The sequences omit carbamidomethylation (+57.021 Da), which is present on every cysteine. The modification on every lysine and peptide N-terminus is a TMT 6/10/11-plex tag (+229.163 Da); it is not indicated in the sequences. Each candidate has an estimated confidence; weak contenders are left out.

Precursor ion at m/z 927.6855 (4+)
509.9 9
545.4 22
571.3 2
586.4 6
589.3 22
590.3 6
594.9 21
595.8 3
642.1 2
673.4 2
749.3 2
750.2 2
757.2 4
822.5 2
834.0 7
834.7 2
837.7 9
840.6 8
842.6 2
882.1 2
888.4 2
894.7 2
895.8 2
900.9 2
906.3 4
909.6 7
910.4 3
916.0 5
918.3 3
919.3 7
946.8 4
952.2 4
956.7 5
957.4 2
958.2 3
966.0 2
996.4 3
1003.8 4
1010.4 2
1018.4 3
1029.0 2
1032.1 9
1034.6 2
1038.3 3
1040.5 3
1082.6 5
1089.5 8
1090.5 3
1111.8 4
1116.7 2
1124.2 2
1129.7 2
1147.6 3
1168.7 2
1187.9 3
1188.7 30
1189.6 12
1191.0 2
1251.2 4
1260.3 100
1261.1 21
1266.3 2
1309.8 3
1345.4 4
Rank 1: VSGISMDVAVPEETGQDPALEVEQCSCPPGYR isolated at M+1
Est. probability: 0.75
Lower-ranked matches: VSGISMDVAVPEETGQ[Deamidated]DPALEVEQCSCPPGYR (confidence 0.10); anything else (confidence 0.15)
Deamidation and a 13C precursor both add about 1 Da.
Species: Homo sapiens
Fragment assignments for the leading candidate: y22++ 1260.3, b10 1188.7, y5 589.3, b9++ 545.4, b10++ 594.9, b10 isotope 1189.6, y18++ 1032.1, b8++ 509.9, b9 1089.5, b4 586.4, y5 isotope 590.3, y19++ 1082.6, y8 996.4, b9 isotope 1090.5, y6 749.3, y5-H2O 571.3, b5 673.4

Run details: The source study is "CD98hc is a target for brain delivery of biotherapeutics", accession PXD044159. The sample material stems from Homo sapiens. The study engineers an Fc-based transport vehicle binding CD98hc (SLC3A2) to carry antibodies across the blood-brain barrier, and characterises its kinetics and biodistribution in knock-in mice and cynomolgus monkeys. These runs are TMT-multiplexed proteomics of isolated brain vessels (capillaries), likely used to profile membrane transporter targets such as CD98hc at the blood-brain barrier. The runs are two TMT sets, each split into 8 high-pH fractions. Protein cleavage by trypsin. Recorded with CID fragmentation (instrument: Orbitrap Fusion). Fragment m/z values are accurate only to about 0.5.